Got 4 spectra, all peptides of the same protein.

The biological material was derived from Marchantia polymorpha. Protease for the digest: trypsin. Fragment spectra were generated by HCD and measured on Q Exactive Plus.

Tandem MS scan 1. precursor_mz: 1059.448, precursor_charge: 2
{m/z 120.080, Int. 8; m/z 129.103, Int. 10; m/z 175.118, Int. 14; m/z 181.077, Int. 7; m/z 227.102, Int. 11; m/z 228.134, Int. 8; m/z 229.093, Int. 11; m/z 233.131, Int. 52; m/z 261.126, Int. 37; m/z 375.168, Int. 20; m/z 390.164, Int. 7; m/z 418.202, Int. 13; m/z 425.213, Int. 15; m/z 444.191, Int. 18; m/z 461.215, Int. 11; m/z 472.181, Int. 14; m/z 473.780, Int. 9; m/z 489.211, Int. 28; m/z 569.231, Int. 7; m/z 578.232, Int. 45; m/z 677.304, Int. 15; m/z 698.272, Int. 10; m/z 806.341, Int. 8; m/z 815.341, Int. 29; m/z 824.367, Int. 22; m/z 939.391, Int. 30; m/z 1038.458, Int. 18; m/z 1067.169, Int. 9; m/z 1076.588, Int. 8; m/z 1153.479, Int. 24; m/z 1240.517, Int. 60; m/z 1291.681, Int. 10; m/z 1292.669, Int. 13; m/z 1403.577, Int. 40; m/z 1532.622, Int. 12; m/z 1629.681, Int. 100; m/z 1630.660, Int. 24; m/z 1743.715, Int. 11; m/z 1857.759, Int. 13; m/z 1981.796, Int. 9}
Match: M[Oxidation]INNPEYSDVDFVC[Carbamidomethyl]QDR
Certainty: confident
Identified fragments:
120.080	immonium F
175.118	y1
227.102	internal-PE
228.134	internal-IN
229.093	internal-NN
233.131	a2
261.126	b2
375.168	b3
390.164	internal-PEY
418.202	y3
425.213	b4-CH4SO
461.215	a4
472.181	b4-NH3
489.211	b4
569.231	b5-NH3
578.232	y4
677.304	y5
698.272	b6-NH3
806.341	y13-H2O(2+)
815.341	y13(2+)
824.367	y6
939.391	y7
1038.458	y8
1153.479	y9
1240.517	y10
1403.577	y11
1532.622	y12
1629.681	y13
1743.715	y14
1857.759	y15

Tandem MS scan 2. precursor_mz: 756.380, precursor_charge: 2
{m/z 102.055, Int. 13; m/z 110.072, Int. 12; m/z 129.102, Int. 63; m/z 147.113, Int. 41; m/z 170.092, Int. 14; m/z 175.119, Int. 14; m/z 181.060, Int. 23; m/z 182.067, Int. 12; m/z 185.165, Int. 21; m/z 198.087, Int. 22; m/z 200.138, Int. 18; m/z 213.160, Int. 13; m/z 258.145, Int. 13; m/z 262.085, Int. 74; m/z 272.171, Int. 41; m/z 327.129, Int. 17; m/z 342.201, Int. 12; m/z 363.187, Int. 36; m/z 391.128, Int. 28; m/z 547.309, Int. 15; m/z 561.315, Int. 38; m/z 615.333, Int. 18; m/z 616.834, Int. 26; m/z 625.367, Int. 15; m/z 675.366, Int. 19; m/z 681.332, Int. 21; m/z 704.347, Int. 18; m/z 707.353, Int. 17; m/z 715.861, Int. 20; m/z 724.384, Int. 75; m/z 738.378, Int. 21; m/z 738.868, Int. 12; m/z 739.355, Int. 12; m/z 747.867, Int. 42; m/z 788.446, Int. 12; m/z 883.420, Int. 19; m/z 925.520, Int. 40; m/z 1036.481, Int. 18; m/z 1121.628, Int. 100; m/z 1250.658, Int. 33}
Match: NM[Oxidation]EPVHLQALSEK
Certainty: confident
Identified fragments:
102.055	immonium E
110.072	immonium H
129.102	y1-H2O
147.113	y1
198.087	b2-CH4SO
258.145	y2-H2O
262.085	b2
327.129	b3-CH4SO
363.187	y3
391.128	b3
547.309	y5
561.315	y10(2+)
616.834	y11-H2O(2+)
675.366	y6
724.384	parent-CH4SO(2+)
747.867	parent-NH3(2+)
788.446	y7
925.520	y8
1036.481	b9
1121.628	y10
1250.658	y11

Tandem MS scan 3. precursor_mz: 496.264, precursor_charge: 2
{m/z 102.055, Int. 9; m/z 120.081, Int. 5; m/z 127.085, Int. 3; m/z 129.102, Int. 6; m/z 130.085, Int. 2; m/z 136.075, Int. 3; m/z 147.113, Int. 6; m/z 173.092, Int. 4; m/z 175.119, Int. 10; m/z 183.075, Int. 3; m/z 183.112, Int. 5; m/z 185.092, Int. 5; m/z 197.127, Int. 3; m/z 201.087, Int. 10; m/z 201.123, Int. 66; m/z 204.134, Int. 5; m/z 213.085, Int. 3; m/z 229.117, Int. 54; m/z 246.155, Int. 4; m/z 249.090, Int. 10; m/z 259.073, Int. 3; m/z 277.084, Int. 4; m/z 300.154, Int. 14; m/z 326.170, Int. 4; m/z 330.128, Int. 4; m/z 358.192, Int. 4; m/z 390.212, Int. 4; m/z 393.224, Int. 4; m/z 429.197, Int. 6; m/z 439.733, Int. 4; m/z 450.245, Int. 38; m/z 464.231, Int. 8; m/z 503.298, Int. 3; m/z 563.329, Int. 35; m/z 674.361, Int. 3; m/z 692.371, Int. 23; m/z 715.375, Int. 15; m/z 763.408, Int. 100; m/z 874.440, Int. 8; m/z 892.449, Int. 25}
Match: VEAEIGFAR
Certainty: confident
Identified fragments:
102.055	immonium E
120.081	immonium F
173.092	internal-EA-CO
175.119	y1
183.075	internal-EA-H2O
201.087	internal-EA
201.123	a2
229.117	b2
246.155	y2
300.154	b3
330.128	internal-EAE
393.224	y3
429.197	b4
450.245	y4
563.329	y5
674.361	y6-H2O
692.371	y6
763.408	y7
874.440	y8-H2O
892.449	y8

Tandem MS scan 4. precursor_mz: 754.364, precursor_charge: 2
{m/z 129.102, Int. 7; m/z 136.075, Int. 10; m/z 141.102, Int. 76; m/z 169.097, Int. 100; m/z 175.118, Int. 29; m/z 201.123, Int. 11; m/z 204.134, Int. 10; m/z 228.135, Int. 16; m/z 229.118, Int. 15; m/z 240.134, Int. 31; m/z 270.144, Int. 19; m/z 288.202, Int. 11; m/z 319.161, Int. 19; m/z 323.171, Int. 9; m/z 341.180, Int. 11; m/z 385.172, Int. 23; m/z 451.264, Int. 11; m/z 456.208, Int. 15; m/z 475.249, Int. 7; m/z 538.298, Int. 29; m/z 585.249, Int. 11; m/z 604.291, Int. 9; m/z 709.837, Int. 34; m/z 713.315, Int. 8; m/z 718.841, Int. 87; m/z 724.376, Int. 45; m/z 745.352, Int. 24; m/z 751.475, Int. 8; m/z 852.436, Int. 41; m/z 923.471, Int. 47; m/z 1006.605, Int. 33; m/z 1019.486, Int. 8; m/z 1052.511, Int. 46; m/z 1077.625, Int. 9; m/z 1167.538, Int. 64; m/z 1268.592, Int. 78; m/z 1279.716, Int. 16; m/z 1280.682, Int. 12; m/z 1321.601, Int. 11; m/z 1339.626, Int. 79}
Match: APATDEAQWSYLR
Certainty: confident
Identified fragments:
136.075	immonium Y
141.102	a2
169.097	b2
175.118	y1
240.134	b3
270.144	internal-PAT
288.202	y2
323.171	b4-H2O
341.180	b4
385.172	internal-PATD
451.264	y3
456.208	b5
538.298	y4
585.249	b6
709.837	y12-H2O(2+)
718.841	y12(2+)
724.376	y5
745.352	parent-H2O(2+)
852.436	y6
923.471	y7
1052.511	y8
1167.538	y9
1268.592	y10
1321.601	y11-H2O
1339.626	y11

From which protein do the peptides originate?
BTB domain-containing protein (AXG93_903s1160, A0A176W107).

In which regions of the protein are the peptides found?
MINNPEYSDVDFVCQDR (26-42), NMEPVHLQALSEK (172-184), APATDEAQWSYLR (250-262), VEAEIGFAR (348-356).

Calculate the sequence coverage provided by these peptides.
Coverage: 52 of 523 residues, 10%.